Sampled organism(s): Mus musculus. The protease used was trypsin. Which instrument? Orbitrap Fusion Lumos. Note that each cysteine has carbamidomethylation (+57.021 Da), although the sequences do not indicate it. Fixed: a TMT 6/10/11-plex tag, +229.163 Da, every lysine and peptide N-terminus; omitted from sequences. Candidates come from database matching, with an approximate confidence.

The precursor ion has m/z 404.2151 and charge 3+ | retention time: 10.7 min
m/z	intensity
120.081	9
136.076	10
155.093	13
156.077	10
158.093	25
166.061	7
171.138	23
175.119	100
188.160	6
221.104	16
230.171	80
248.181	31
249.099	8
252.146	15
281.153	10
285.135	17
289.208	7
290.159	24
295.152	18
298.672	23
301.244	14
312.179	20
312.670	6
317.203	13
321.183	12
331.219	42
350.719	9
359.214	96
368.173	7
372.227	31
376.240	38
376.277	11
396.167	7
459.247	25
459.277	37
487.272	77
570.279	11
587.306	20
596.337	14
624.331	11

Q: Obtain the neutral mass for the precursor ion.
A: Subtract 1.00728 from the m/z and multiply the result by 3: 1209.623 Da.

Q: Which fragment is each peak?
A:
- 175.119: y1 +R
- 312.179: y2 +H
- 459.247: y3 +F
- 587.306: y4 +Q
- 359.214: b1 +E
- 487.272: b2 +Q
- 624.331: b3 +H
- 312.670: b3++
- 158.093: y1-NH3
- 295.152: y2-NH3
- 570.279: y4-NH3
- 331.219: a1
- 459.277: a2
- 596.337: a3
- 285.135: internal-FH
- 120.081: imm F
- 230.171: cleaved tag

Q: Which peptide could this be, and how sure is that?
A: EQHQFHR [99%]